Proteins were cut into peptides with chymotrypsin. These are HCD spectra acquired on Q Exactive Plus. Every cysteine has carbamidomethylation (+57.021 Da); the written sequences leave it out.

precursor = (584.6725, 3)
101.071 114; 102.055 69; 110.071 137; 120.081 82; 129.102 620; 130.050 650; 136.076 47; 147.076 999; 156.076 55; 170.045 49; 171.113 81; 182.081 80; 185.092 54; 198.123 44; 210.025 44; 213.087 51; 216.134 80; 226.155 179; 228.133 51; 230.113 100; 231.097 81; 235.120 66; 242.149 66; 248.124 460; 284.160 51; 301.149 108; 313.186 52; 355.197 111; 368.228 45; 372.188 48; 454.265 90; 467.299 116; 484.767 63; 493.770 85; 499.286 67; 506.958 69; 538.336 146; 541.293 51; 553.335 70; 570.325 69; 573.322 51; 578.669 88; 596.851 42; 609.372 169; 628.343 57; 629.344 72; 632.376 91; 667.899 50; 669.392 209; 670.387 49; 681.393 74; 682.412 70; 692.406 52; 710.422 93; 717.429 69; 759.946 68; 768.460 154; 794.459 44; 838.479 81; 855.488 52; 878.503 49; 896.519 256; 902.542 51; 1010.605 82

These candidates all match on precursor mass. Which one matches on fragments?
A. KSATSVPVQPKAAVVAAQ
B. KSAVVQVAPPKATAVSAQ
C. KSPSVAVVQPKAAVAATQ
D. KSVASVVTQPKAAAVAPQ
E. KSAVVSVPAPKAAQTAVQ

C, KSPSVAVVQPKAAVAATQ.

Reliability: 0.99
Ions assigned:
147.076	y1
248.124	y2
216.134	b2
313.186	b3
499.286	b5
570.325	b6
669.392	b7
768.460	b8
896.519	b9
596.851	b12^2
632.376	b13^2
717.429	b15^2
130.050	y1-17
230.113	y2-18
231.097	y2-17
301.149	y3-18
372.188	y4-18
838.479	y9-18
198.123	b2-18
878.503	b9-18
794.459	b17-18^2
578.669	parent-18^3
171.113	int. VA
185.092	int. SP
226.155	int. PK
228.133	int. VQ
242.149	int. AAV
284.160	int. PSV
355.197	int. PSVA
368.228	int. PKAA
454.265	int. PSVAV
467.299	int. PKAAV
538.336	int. PKAAVA
553.335	int. PSVAVV
101.071	imm(Q)